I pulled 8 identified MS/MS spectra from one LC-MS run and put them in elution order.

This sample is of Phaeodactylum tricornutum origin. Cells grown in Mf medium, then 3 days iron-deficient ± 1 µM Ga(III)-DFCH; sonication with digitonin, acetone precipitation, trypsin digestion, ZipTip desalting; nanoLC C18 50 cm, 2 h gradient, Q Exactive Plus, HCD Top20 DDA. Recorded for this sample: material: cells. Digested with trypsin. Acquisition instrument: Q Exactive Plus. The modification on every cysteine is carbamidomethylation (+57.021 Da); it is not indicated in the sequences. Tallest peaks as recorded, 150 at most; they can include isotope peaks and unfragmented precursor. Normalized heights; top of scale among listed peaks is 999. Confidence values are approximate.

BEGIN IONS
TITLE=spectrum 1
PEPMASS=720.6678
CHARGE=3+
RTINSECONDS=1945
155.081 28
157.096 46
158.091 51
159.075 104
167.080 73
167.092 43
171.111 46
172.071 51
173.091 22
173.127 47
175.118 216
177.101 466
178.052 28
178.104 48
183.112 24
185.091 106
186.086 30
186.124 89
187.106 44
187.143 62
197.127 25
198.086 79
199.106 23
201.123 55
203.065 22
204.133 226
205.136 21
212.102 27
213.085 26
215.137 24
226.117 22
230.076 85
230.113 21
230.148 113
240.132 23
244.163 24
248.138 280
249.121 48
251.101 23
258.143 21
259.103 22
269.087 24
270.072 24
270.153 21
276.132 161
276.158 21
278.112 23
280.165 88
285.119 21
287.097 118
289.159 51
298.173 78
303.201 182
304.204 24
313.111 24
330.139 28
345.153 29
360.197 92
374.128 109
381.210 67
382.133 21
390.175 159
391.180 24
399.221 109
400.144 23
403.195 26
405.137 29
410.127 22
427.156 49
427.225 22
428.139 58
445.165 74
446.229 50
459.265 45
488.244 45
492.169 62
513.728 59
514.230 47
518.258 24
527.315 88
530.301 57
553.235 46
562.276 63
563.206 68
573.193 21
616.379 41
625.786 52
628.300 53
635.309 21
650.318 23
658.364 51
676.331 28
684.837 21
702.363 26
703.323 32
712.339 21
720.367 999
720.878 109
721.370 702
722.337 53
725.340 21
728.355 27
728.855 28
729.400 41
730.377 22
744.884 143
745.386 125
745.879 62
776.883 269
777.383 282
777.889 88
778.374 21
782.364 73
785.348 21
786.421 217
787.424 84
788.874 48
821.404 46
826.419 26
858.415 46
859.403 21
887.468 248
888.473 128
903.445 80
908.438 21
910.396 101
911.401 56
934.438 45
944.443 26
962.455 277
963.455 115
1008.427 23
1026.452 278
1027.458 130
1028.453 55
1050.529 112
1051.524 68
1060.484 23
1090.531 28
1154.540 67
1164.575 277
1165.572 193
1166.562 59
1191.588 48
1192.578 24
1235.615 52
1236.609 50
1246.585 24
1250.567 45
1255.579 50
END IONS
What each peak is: 159.075: b2+, 186.124: y2-H2O+, 187.106: y2-NH3+, 198.086: b3-H2O+, 204.133: y2+, 205.136: y2+ iso1, 259.103: internal SGN, 280.165: internal PSL-H2O, 287.097: internal GND, 298.173: internal PSL, 303.201: y3+, 304.204: y3+ iso1, 313.111: b4-NH3+, 330.139: b4+, 374.128: internal SGND, 399.221: internal PSLT, 427.156: b5-H2O+, 428.139: b5-NH3+, 445.165: b5+, 513.728: y10++, 514.230: y10++ iso1, 527.315: internal PSLTK, 562.276: y6+, 628.300: y12++, 676.331: y13-NH3++, 684.837: y13++, 725.340: y7+, 728.355: y14++, 728.855: y14++ iso1, 744.884: y15-CH4SO++, 745.386: y15-CH4SO++ iso1, 776.883: y15++, 777.383: y15++ iso1, 777.889: y15++ iso2, 782.364: y8+, 826.419: y16-CH4SO++, 858.415: y16++, 962.455: y10-CH4SO+, 963.455: y10-CH4SO+ iso1, 1026.452: y10+, 1027.458: y10+ iso1, 1028.453: y10+ iso2, 1154.540: y11+, 1191.588: y12-CH4SO+
Putative IDs: {"ASGNDYPSLTKPM[Oxidation]GYSGDVGK": "99%"}
Molecular formula: C92H142N24O34S
Error: -1.2 ppm
Taxon: Phaeodactylum tricornutum
Measured neutral mass: 2158.982 Da

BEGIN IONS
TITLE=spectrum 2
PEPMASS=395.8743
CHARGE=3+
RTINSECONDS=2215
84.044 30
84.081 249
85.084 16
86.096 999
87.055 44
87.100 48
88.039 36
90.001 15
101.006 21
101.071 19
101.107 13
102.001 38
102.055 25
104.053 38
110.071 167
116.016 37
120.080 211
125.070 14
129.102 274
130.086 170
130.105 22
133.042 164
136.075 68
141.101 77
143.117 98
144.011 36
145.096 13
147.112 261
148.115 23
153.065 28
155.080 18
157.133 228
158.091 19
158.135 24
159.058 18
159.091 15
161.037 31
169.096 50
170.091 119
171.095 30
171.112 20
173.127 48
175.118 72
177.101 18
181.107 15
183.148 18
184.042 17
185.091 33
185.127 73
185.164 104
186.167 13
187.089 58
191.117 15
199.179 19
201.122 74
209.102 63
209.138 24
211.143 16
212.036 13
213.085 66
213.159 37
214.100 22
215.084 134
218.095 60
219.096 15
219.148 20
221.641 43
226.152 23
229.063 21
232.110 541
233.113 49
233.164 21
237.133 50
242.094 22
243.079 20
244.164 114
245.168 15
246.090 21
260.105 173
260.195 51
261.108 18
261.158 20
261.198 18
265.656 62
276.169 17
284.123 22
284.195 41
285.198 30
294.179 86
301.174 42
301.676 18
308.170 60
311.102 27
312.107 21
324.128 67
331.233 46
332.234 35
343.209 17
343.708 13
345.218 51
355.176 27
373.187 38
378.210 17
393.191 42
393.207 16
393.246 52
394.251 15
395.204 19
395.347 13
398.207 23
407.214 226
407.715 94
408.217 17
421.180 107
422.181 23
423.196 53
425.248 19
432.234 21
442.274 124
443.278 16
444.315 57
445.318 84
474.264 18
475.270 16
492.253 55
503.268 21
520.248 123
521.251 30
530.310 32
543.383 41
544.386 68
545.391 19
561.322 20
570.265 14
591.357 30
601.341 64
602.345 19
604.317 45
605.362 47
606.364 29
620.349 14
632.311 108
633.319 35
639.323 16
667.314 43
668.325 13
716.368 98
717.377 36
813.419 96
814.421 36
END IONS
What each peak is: 84.081: Imm-K-NH3, 85.084: Imm-K-NH3 iso1, 86.096: Imm-L/I, 87.100: Imm-L/I iso1, 88.039: Imm-D, 101.107: Imm-K, 110.071: Imm-H, 120.080: Imm-F, 129.102: y1-H2O+, 130.086: y1-NH3+, 130.105: y1-H2O+ iso1, 133.042: a1+, 147.112: y1+, 148.115: y1+ iso1, 181.107: internal AH-CO, 183.148: internal IP-CO, 185.091: internal PD-CO, 185.164: internal VI-CO, 186.167: internal VI-CO iso1, 209.102: internal AH, 209.138: internal HV-CO, 211.143: internal IP, 213.085: internal PD, 213.159: internal VI, 232.110: a2+, 233.113: a2+ iso1, 237.133: internal HV, 242.094: b2-H2O+, 260.105: b2+, 261.108: b2+ iso1, 265.656: y4++, 276.169: y2-H2O+, 284.123: internal PDA, 294.179: y2+, 301.174: y5++, 301.676: y5++ iso1, 308.170: internal AHV, 324.128: internal DAH, 355.176: b3-H2O+, 373.187: b3+, 393.246: y3+, 394.251: y3+ iso1, 398.207: y7-H2O++, 407.214: y7++, 407.715: y7++ iso1, 408.217: y7++ iso2, 421.180: internal PDAH, 422.181: internal PDAH iso1, 423.196: internal DAHV, 520.248: b9++, 530.310: y4+, 601.341: y5+, 602.345: y5+ iso1, 667.314: internal PDAHVF, 716.368: y6+, 717.377: y6+ iso1, 813.419: y7+, 814.421: y7+ iso1
Putative IDs: {"CVIPDAHVFK": "99%"}
Molecular formula: C54H84N14O14S
Error: -0.1 ppm
Taxon: Phaeodactylum tricornutum
Measured neutral mass: 1184.601 Da

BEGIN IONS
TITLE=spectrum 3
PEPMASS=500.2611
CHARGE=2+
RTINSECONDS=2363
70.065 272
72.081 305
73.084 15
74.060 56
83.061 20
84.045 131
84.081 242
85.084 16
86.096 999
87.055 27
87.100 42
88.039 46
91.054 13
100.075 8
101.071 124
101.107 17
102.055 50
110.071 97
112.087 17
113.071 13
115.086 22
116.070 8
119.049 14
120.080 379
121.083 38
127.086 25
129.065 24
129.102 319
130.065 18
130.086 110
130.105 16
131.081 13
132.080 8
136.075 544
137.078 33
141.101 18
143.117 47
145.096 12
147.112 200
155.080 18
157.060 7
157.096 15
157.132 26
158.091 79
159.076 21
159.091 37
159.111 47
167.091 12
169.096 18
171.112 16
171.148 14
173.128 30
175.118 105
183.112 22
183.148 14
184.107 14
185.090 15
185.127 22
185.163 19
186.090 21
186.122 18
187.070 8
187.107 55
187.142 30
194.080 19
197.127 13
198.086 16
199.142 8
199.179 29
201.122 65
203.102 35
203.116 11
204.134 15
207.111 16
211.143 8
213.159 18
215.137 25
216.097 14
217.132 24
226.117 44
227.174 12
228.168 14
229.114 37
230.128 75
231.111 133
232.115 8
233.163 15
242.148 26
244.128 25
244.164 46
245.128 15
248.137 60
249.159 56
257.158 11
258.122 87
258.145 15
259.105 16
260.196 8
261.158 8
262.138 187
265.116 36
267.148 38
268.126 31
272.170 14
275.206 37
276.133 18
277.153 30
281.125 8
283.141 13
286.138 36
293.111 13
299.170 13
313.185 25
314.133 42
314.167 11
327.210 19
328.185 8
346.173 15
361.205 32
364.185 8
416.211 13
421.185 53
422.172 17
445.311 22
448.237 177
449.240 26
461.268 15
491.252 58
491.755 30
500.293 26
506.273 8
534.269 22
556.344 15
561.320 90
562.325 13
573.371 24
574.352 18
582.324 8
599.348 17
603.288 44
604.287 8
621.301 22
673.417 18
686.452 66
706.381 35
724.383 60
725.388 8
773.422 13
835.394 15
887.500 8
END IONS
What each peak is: 72.081: Imm-V, 73.084: Imm-V iso1, 84.045: Imm-Q-NH3, 84.081: Imm-K-NH3, 85.084: Imm-K-NH3 iso1, 86.096: Imm-L/I, 87.100: Imm-L/I iso1, 88.039: Imm-D, 101.071: a1+, 101.107: Imm-K, 120.080: Imm-F, 121.083: Imm-F iso1, 129.102: y1-H2O+, 130.086: y1-NH3+, 130.105: y1-H2O+ iso1, 136.075: Imm-Y, 137.078: Imm-Y iso1, 147.112: y1+, 159.111: internal SV-CO, 169.096: internal SV-H2O, 173.128: internal IS-CO, 183.112: internal IS-H2O, 187.107: internal SV, 201.122: internal IS, 244.128: y2-H2O+, 248.137: a2+, 249.159: internal YI-CO, 258.122: b2-H2O+, 259.105: b2-NH3+, 262.138: y2+, 276.133: b2+, 277.153: internal YI, 346.173: internal YIS-H2O, 361.205: y3+, 364.185: internal YIS, 421.185: b3-H2O+, 422.172: b3-NH3+, 448.237: y4+, 449.240: y4+ iso1, 491.252: p-H2O++, 491.755: p-H2O++ iso1, 534.269: b4-H2O+, 561.320: y5+, 562.325: y5+ iso1, 621.301: b5-H2O+, 724.383: y6+, 725.388: y6+ iso1, 835.394: b7-H2O+
Putative IDs: {"QFYISVDK": "99%"}
Molecular formula: C47H70N10O14
Error: +0.3 ppm
Taxon: Phaeodactylum tricornutum
Measured neutral mass: 998.508 Da

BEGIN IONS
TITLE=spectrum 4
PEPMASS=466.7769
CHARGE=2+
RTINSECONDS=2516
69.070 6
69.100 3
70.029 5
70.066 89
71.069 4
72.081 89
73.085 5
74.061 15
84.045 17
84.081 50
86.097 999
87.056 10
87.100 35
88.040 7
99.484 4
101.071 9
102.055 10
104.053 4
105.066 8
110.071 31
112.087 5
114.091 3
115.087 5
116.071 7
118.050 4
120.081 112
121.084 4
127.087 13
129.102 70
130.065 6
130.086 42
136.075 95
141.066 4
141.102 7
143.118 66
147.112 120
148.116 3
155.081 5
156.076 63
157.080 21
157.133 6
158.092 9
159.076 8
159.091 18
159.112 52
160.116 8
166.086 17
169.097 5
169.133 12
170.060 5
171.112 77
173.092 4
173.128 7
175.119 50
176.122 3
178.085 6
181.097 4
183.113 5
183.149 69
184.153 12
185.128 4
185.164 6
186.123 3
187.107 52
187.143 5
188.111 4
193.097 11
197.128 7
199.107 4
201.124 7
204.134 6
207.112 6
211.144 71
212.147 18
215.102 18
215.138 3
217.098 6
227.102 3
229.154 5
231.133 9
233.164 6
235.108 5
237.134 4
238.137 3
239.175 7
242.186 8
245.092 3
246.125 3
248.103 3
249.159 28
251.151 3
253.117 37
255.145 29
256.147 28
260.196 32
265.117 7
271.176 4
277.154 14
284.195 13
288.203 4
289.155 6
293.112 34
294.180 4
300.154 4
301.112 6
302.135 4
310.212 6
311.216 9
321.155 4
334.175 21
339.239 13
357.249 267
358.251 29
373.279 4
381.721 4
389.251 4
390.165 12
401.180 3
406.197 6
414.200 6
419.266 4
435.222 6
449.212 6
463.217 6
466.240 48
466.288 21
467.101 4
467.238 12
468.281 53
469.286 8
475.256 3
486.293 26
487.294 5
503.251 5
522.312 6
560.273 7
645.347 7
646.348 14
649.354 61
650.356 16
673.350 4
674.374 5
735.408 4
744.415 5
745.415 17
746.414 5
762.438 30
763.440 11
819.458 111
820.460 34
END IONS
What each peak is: 70.066: Imm-P, 71.069: Imm-P iso1, 84.045: Imm-E-H2O, 84.081: Imm-K-NH3, 86.097: Imm-L/I, 87.100: Imm-L/I iso1, 102.055: Imm-E, 129.102: y1-H2O+, 130.086: y1-NH3+, 136.075: Imm-Y, 143.118: a2+, 147.112: y1+, 148.116: y1+ iso1, 171.112: b2+, 183.149: internal PI-CO, 184.153: internal PI-CO iso1, 199.107: internal EP-CO, 211.144: internal PI, 212.147: internal PI iso1, 227.102: internal EP, 242.186: y2-H2O+, 249.159: internal LY-CO, 260.196: y2+, 265.117: internal YE-CO, 277.154: internal LY, 284.195: b3+, 293.112: internal YE, 334.175: internal GLY, 339.239: y3-H2O+, 357.249: y3+, 358.251: y3+ iso1, 381.721: y6++, 390.165: internal YEP, 406.197: internal LYE, 463.217: internal GLYE, 468.281: y4-H2O+, 469.286: y4-H2O+ iso1, 486.293: y4+, 487.294: y4+ iso1, 503.251: internal LYEP, 649.354: y5+, 650.356: y5+ iso1, 673.350: b6+, 745.415: y6-NH3+, 746.414: y6-NH3+ iso1, 762.438: y6+, 763.440: y6+ iso1, 819.458: y7+, 820.460: y7+ iso1
Putative IDs: {"LGLYEPIK": "99%"}
Molecular formula: C45H73N9O12
Error: +1.5 ppm
Taxon: Phaeodactylum tricornutum
Measured neutral mass: 931.539 Da

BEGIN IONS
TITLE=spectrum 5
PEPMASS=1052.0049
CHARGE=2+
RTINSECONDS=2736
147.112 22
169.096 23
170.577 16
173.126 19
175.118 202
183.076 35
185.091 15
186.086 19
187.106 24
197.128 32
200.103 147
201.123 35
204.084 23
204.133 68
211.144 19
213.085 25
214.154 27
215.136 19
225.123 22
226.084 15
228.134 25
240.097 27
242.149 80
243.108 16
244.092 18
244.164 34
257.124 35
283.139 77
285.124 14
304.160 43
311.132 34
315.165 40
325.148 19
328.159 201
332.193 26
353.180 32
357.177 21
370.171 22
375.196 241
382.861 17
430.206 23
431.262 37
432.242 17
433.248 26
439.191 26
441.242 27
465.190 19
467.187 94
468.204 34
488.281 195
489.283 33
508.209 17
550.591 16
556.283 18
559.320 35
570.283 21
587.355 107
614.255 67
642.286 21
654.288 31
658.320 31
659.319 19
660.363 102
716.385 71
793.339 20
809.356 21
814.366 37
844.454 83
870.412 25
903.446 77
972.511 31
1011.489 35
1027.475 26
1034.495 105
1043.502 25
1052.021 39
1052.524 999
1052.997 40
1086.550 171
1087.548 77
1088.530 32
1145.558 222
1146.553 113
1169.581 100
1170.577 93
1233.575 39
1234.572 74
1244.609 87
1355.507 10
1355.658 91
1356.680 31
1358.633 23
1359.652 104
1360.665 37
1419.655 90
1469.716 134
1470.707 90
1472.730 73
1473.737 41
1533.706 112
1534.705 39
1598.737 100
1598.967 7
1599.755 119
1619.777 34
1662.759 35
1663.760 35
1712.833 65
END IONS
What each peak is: 175.118: y1+, 183.076: b2-NH3+, 200.103: b2+, 304.160: y2+, 311.132: b3-NH3+, 328.159: b3+, 357.177: internal LEN, 375.196: y3+, 441.242: b4+, 488.281: y4+, 489.283: y4+ iso1, 570.283: b5+, 587.355: y5+, 716.385: y6+, 844.454: y7+, 870.412: b7+, 972.511: y8+, 1043.502: p-NH3++, 1086.550: y9+, 1087.548: y9+ iso1, 1169.581: y10-CH4SO+, 1170.577: y10-CH4SO+ iso1, 1233.575: y10+, 1355.658: y11-CH4SO+, 1419.655: y11+, 1469.716: y12-CH4SO+, 1470.707: y12-CH4SO+ iso1, 1533.706: y12+, 1534.705: y12+ iso1, 1662.759: y13+, 1663.760: y13+ iso1
Putative IDs: {"AQQLENWM[Oxidation]NQQEVLAER": "99%"}
Molecular formula: C88H139N27O31S
Error: +4.8 ppm
Taxon: Phaeodactylum tricornutum
Measured neutral mass: 2101.995 Da

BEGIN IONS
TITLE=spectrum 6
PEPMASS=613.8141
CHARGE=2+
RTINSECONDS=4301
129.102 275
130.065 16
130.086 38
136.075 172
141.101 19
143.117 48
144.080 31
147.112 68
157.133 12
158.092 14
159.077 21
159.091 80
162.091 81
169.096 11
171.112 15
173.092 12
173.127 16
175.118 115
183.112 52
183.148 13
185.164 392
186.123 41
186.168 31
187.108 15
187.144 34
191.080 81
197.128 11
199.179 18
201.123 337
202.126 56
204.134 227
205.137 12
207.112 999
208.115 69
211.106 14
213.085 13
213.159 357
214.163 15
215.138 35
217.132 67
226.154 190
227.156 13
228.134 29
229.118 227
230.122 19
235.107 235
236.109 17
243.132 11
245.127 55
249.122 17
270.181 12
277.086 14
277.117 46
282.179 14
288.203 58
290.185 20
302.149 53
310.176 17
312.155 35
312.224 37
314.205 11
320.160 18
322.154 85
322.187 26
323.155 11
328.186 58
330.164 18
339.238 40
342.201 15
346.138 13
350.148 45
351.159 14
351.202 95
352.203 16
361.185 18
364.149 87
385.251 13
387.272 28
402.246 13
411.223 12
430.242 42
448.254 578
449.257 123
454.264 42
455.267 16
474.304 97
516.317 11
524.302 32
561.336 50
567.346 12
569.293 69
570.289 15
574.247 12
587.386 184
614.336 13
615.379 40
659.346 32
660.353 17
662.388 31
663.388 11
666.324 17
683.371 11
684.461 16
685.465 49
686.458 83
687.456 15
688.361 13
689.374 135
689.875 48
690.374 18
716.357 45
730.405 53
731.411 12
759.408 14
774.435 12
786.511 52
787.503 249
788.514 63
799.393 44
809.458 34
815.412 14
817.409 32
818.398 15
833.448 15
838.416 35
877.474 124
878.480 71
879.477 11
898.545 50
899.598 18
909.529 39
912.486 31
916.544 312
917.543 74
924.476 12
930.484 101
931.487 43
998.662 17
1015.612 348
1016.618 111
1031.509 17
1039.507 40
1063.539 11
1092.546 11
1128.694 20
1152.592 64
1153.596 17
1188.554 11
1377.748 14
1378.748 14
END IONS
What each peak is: 136.075: Imm-Y, 158.092: y1-NH3+, 159.091: Imm-W, 175.118: y1+, 288.203: y2+, 322.154: a2+, 323.155: a2+ iso1, 350.148: b2+, 516.317: y4+, 730.405: y6+, 731.411: y6+ iso1, 877.474: y7+, 878.480: y7+ iso1, 879.477: y7+ iso2
Putative IDs: {"YWFDVVELR": "90%"}
Molecular formula: C60H83N13O15
Error: +0.4 ppm
Taxon: Phaeodactylum tricornutum
Measured neutral mass: 1225.614 Da

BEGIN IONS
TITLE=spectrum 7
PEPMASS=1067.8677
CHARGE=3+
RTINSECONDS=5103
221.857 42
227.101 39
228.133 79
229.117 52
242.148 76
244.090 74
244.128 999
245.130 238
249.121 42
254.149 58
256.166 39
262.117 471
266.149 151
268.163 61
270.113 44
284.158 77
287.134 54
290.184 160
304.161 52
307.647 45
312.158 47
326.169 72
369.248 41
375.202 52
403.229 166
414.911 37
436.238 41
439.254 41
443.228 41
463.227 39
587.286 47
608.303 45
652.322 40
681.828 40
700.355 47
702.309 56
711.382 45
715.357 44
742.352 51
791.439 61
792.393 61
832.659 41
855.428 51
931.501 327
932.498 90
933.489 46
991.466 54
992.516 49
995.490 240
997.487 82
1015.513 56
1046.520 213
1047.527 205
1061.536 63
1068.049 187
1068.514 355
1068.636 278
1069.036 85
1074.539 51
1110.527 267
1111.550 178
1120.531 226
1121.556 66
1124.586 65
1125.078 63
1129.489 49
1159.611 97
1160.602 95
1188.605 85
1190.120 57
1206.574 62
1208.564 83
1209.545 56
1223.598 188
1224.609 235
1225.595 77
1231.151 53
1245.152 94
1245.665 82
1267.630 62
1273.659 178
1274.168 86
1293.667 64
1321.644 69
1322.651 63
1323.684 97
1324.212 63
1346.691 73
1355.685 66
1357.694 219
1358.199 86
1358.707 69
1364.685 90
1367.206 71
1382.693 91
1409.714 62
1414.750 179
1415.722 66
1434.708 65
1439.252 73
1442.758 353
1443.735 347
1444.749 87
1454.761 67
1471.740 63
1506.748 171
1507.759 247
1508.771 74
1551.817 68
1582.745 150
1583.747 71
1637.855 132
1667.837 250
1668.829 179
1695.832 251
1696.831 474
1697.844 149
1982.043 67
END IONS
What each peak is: 262.117: b2+, 266.149: internal PSV-H2O, 284.158: internal PSV, 287.134: y2-NH3+, 304.161: y2+, 375.202: b3+, 403.229: y3+, 587.286: b5-H2O+, 791.439: y6+, 931.501: y8-CH4SO+, 932.498: y8-CH4SO+ iso1, 995.490: y8+, 1046.520: b18++, 1110.527: y9+, 1120.531: b9+, 1159.611: y10-CH4SO+, 1206.574: y10-NH3+, 1223.598: y10+, 1224.609: y10+ iso1, 1409.714: y12+, 1442.758: y13-CH4SO+, 1506.748: y13+, 1507.759: y13+ iso1, 1508.771: y13+ iso2, 1582.745: b13+, 1583.747: b13+ iso1, 1667.837: a14+, 1668.829: a14+ iso1, 1695.832: b14+, 1696.831: b14+ iso1, 1697.844: b14+ iso2
Putative IDs: {"FNLTEEETRPFFALPSVLDGM[Oxidation]FQLVER": "90%"}
Molecular formula: C146H221N35O44S
Error: -1.2 ppm
Taxon: Phaeodactylum tricornutum
Measured neutral mass: 3200.581 Da

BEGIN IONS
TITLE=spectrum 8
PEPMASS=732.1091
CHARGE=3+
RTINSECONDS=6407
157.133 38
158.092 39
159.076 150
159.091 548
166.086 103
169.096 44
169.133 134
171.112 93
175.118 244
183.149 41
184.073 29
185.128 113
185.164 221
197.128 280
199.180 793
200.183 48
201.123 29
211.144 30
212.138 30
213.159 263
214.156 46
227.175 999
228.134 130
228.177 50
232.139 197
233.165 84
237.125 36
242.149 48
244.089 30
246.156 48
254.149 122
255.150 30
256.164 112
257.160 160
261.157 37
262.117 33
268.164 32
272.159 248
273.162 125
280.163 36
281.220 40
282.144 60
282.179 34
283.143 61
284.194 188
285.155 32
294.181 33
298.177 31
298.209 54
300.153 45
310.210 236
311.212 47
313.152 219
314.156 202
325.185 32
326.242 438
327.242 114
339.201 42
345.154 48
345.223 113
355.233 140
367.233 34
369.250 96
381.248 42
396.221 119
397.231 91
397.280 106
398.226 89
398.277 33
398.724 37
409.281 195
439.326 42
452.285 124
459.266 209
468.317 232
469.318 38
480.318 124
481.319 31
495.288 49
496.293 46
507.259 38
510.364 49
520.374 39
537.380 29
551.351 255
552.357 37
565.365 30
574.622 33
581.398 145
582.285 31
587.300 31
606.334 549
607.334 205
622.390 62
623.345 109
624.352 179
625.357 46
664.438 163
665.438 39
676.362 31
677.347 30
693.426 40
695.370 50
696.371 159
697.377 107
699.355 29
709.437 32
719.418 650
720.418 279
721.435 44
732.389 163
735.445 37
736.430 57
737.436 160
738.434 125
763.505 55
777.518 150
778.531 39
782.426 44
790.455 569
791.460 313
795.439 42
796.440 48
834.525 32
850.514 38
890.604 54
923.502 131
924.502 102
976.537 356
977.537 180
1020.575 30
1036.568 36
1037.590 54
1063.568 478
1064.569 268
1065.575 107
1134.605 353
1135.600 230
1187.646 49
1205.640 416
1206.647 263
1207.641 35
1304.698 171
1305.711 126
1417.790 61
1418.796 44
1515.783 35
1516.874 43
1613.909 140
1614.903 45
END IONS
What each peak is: 157.133: internal IA-CO, 158.092: y1-NH3+, 159.076: internal AS, 159.091: Imm-W, 169.096: internal AP, 169.133: internal PV-CO, 171.112: internal VA, 175.118: y1+, 185.128: internal IA, 185.164: internal IV-CO, 197.128: internal PV, 199.180: a2+, 200.183: a2+ iso1, 213.159: internal IV, 227.175: b2+, 228.134: internal NI, 228.177: b2+ iso1, 232.139: y2+, 233.165: internal LF-CO, 242.149: internal VAA, 256.164: internal IAA, 261.157: internal LF, 262.117: internal FN, 268.164: internal APV, 284.194: internal VIA, 285.155: internal NIG, 310.210: internal PVL, 311.212: internal PVL iso1, 326.242: b3+, 327.242: b3+ iso1, 339.201: internal AAPV, 345.154: internal ASW, 345.223: y3+, 355.233: internal VIAA, 381.248: internal APVL, 397.280: internal IVIA, 409.281: internal PVLV, 439.326: b4+, 459.266: y4+, 480.318: internal PVLVA, 481.319: internal PVLVA iso1, 510.364: b5+, 551.351: internal PVLVAA, 552.357: internal PVLVAA iso1, 581.398: b6+, 606.334: y5+, 607.334: y5+ iso1, 719.418: y6+, 720.418: y6+ iso1, 777.518: b8+, 790.455: y7+, 791.460: y7+ iso1, 890.604: b9+, 976.537: y8+, 977.537: y8+ iso1, 1063.568: y9+, 1064.569: y9+ iso1, 1065.575: y9+ iso2, 1134.605: y10+, 1135.600: y10+ iso1, 1205.640: y11+, 1206.647: y11+ iso1, 1207.641: y11+ iso2, 1304.698: y12+, 1305.711: y12+ iso1, 1417.790: y13+, 1418.796: y13+ iso1, 1613.909: y15+, 1614.903: y15+ iso1
Putative IDs: {"LIVIAAPVLVAASWALFNIGR": "99%"}
Molecular formula: C106H172N26O24
Error: +0.8 ppm
Taxon: Phaeodactylum tricornutum
Measured neutral mass: 2193.305 Da